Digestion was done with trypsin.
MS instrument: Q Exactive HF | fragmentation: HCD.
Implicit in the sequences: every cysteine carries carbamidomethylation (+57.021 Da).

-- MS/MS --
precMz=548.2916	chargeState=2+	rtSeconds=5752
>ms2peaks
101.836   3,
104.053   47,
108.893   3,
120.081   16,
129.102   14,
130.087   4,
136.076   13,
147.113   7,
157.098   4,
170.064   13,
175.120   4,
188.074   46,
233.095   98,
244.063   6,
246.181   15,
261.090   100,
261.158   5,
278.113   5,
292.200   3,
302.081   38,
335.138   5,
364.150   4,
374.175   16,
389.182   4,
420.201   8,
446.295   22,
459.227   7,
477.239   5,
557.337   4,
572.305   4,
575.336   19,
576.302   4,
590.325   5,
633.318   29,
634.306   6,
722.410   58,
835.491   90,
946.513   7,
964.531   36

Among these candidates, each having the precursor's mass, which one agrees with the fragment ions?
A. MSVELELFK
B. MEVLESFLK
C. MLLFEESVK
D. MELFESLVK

Best fit: D
Matched fragment ions of the b and y series: 2 for A, 4 for B, 3 for C and 9 for D.

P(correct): 99%
Peak annotations: 261.090 (b2) | 233.095 (a2) | 835.491 (y7) | 722.410 (y6) | 104.053 (M immonium) | 964.531 (y8) | 446.295 (y4) | 575.336 (y5) | 374.175 (b3) | 120.081 (F immonium) | 246.181 (y2) | 129.102 (y1-H2O) | 946.513 (y8-H2O) | 147.113 (y1) | 261.158 (int. LF) | 130.087 (y1-NH3) | 364.150 (int. FES) | 557.337 (y5-H2O)